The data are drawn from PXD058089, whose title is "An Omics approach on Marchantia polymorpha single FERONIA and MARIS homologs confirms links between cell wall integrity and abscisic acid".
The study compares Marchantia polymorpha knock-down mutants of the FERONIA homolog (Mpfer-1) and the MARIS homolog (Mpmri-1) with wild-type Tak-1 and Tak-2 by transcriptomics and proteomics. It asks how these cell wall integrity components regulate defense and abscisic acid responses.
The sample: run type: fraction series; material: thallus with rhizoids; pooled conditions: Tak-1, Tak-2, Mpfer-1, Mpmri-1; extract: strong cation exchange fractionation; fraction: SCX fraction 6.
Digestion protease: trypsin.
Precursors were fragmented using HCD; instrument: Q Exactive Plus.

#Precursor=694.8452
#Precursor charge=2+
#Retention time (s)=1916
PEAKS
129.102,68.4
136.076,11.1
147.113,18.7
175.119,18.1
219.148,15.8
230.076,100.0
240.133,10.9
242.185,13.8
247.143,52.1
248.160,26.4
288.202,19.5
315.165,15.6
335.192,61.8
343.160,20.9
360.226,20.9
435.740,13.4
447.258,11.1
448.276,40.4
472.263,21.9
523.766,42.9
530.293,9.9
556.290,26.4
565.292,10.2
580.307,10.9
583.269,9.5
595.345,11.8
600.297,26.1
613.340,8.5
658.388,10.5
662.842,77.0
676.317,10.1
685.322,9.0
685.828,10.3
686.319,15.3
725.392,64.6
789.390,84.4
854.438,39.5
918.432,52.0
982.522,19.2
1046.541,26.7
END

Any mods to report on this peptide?
Yes. To report: oxidation on M7.

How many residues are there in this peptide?
Peptide length = 11 residues.

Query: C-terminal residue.
R (arginine).

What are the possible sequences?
{"DNIKEPM[Oxidation]QEIR": "near certain"}

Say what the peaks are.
{"175.119": "y1", "230.076": "b2", "288.202": "y2", "315.165": "a3", "343.160": "b3", "523.766": "y8++", "580.307": "y9++", "583.269": "b5-NH3", "600.297": "b5", "662.842": "parent-CH4SO++", "725.392": "y6-CH4SO", "789.390": "y6", "854.438": "y7-CH4SO", "918.432": "y7", "982.522": "y8-CH4SO"}

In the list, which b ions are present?
b2, b3 and b5.